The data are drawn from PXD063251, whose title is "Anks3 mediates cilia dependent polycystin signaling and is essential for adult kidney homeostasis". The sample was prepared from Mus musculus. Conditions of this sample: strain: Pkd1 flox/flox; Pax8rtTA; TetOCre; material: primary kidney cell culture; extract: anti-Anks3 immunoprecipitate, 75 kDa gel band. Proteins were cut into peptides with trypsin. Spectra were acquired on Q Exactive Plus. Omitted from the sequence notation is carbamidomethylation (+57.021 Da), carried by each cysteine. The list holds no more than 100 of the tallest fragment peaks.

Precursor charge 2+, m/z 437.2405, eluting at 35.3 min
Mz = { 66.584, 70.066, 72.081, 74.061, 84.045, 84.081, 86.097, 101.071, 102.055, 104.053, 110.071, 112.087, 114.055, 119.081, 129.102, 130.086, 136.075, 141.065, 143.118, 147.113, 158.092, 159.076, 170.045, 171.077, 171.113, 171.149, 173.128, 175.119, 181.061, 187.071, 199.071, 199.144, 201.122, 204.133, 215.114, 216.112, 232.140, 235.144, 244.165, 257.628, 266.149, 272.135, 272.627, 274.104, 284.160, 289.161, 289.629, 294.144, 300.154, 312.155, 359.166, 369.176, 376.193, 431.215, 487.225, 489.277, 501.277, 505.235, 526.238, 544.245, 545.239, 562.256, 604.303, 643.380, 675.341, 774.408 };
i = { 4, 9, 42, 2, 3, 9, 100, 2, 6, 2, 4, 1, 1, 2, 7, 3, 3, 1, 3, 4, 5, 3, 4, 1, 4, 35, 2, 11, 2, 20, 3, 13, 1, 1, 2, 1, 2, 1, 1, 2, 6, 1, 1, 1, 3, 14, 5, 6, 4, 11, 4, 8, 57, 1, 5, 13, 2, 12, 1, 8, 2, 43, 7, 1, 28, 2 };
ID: VVADISNR
How sure: fairly confident
Alternative assignments: none found
Modified residues: none
Chemical formula: C36H64N12O13
Monoisotopic mass: 872.4716 Da
Bonds covered: 7 of 7
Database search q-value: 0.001
Protein match: Scinderin (Scin, Q60604)
Residues: 239-246
Species: Mus musculus
Measured neutral mass: 872.466 Da
Ions assigned: 72.081 = immonium V; 86.097 = immonium L/I; 112.087 = immonium R-NH3; 143.118 = internal VA-CO; 158.092 = y1-NH3; 159.076 = internal AD-CO; 171.113 = internal VA; 171.149 = a2; 173.128 = internal IS-CO; 175.119 = y1; 187.071 = internal AD; 199.144 = b2; 201.122 = internal IS; 272.135 = y2-NH3; 289.161 = y2; 294.144 = y5-NH3++; 300.154 = internal ADI; 359.166 = y3-NH3; 376.193 = y3; 489.277 = y4; 604.303 = y5; 675.341 = y6; 774.408 = y7